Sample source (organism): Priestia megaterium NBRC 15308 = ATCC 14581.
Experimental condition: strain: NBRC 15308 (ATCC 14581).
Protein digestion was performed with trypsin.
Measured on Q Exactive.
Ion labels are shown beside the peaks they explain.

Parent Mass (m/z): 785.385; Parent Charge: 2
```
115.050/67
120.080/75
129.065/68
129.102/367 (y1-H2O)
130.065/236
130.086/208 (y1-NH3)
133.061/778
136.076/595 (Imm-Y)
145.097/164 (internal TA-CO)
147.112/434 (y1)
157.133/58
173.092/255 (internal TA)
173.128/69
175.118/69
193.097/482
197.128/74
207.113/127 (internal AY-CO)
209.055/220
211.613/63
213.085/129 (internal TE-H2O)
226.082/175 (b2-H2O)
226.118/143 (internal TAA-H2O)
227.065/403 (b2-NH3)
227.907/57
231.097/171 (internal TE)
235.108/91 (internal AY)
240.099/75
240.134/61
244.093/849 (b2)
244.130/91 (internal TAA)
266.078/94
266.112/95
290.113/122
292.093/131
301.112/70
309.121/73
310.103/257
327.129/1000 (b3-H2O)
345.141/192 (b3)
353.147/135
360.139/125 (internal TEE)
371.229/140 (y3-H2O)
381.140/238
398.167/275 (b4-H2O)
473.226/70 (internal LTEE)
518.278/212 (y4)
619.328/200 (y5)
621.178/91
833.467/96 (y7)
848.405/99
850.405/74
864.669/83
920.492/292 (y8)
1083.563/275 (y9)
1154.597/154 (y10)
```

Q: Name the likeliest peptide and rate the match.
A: DQTAAYSTLTEELK, almost certain, 99%